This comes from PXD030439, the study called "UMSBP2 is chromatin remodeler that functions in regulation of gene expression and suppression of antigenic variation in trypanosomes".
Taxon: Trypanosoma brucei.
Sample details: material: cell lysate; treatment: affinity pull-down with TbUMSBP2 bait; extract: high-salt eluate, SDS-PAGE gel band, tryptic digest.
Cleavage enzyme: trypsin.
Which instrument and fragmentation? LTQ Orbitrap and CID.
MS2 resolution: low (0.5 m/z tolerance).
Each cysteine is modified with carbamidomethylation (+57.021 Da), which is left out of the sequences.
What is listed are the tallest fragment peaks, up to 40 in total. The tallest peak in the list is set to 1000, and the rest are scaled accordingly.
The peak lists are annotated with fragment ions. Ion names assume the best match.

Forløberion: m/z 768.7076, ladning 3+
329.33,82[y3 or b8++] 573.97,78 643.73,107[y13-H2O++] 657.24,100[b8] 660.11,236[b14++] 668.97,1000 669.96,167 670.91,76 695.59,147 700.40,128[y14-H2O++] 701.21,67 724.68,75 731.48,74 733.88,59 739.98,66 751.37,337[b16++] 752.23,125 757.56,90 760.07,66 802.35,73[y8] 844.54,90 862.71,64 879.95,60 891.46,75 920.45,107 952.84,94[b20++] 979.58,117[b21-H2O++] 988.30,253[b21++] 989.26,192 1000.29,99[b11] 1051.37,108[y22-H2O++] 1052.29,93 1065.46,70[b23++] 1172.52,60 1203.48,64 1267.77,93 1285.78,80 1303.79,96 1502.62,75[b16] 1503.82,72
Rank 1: AIGAGADTVMLGNM(+15.99)LAGTDEAPGR, probability 0.40; alternatively AIGAGADTVM(+15.99)LGNMLAGTDEAPGR, probability 0.20; alternatively something else, probability 0.40
These differ only in where the modification sits.
Precursor neutral mass: 2303.101 Da